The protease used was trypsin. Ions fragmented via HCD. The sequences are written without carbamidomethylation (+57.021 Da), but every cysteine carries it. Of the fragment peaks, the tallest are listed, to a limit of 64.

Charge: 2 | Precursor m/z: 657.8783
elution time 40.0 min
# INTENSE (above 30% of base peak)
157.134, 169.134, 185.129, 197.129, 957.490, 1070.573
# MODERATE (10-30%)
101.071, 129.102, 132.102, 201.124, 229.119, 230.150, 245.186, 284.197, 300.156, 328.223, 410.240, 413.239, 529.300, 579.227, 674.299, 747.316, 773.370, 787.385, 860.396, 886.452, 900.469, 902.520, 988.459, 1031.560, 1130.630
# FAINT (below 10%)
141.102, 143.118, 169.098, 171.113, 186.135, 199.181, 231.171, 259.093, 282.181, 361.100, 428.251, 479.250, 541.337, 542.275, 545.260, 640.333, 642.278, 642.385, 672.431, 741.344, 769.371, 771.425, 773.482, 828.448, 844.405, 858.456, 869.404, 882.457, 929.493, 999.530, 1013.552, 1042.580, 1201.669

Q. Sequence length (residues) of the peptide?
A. Number of residues: 12.

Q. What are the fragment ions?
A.
mz,ion
132.102,y1
245.186,y2
672.431,y6
773.482,y7
902.520,y8
1031.560,y9
1130.630,y10
1201.669,y11
185.129,b2
284.197,b3
413.239,b4
771.425,b7
828.448,b8
957.490,b9
479.250,b9^2
1070.573,b10
1013.552,y9-H2O
157.134,a2
929.493,a9
1042.580,a10
143.118,int AV-CO
171.113,int AV
201.124,int VE-CO
229.119,int VE
230.150,int TK
259.093,int EE
300.156,int AVE
428.251,int KGEL

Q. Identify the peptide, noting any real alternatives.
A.
1. LAVEETKGELLL | firm, 99%

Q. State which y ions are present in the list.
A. y1, y2, y6, y7, y8, y9, y10 and y11.

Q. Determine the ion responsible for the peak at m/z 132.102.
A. The annotation at m/z 132.102 is y1, which stands for the last residue (L), charge 1+.

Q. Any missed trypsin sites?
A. Yes, 1; the enzyme did not cut after K7.

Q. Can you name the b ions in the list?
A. b2, b3, b4, b7, b8, b9 and b10.